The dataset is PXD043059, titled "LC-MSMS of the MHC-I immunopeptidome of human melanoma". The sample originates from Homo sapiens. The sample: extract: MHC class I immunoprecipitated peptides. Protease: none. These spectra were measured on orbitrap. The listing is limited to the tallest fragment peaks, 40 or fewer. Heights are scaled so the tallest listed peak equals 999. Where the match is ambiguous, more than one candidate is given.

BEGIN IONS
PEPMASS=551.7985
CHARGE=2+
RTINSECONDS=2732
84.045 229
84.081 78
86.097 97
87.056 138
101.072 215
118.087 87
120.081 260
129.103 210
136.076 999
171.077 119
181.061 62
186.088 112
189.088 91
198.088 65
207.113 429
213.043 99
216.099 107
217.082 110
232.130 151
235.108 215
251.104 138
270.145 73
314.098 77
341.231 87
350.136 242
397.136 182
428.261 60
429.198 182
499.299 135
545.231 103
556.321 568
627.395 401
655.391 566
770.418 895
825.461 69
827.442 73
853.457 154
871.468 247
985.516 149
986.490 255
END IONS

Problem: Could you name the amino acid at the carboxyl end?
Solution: Valine (V)

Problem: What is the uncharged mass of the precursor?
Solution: 1101.582 Da; that is (m/z − 1.00728) times 2.

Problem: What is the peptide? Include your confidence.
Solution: {"RLASAGVDTNV": "very strong, 99%"}

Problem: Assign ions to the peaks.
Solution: imm. L/I at 86.10; imm. N at 87.06; y1 at 118.09; SAG-H2O internal at 198.09; SAG internal at 216.10; y2 at 232.13; b3 at 341.23; b4 at 428.26; b5 at 499.30; b6 at 556.32; a7 at 627.40; b7 at 655.39; b8 at 770.42; b9-H2O at 853.46; b9 at 871.47; b10 at 985.52

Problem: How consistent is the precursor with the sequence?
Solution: That is an error of +4.2 ppm, since the calculated m/z is 551.7962.

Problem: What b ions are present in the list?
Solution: b3, b4, b5, b6, b7, b8, b9 and b10.

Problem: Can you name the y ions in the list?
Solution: y1 and y2.

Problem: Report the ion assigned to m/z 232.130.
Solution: The signal at m/z 232.130 is annotated y2: the last 2 residues (NV), charge 1+.